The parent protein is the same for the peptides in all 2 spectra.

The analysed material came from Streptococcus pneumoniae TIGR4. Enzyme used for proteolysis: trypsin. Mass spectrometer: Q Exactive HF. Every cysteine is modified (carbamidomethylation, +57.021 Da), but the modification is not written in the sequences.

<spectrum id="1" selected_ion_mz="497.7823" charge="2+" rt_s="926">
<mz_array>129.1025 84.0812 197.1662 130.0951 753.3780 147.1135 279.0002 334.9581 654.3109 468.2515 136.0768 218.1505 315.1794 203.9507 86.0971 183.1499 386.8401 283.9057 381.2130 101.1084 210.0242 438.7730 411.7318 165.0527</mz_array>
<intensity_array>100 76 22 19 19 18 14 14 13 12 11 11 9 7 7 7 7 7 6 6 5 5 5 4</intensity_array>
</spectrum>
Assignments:
- 147.1135: y1+ +K
- 218.1505: y2+ +A
- 381.2130: y3+ +Y
- 468.2515: y4+ +S
- 654.3109: y6+ +GE
- 753.3780: y7+ +V
- 129.1025: y1-H2O+
- 101.1084: a1+
- 84.0812: immonium K-NH3
- 86.0971: immonium L/I
- 136.0768: immonium Y
Best hit: KIVGESYAK - almost certain, 99%

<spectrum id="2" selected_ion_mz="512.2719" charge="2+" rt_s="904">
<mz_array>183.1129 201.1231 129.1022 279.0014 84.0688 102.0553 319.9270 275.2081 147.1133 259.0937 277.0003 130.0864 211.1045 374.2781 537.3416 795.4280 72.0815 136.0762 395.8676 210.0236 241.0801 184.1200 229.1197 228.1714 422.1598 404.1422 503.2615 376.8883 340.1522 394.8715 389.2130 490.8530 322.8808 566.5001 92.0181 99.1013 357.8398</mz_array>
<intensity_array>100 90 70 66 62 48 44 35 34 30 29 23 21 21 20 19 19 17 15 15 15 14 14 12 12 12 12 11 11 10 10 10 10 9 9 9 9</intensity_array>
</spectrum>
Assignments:
- 147.1133: y1+ +K
- 275.2081: y2+ +K
- 374.2781: y3+ +V
- 537.3416: y4+ +Y
- 795.4280: y6+ +EE
- 229.1197: b2+ +EV
- 129.1022: y1-H2O+
- 130.0864: y1-NH3+
- 389.2130: y6-H2O++
- 340.1522: b3-H2O+
- 102.0553: a1+
- 201.1231: a2+
- 228.1714: int VK
- 259.0937: int EE
- 422.1598: int EEY
- 72.0815: immonium V
- 136.0762: immonium Y
Best hit: EVEEYVKK - almost certain, 99%

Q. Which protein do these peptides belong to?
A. Choline binding protein A (cbpA, A0A0H2US50).

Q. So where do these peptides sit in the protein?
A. EVEEYVKK (77-84), KIVGESYAK (84-92).

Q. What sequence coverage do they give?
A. Out of 693 residues, 16; that is 2%.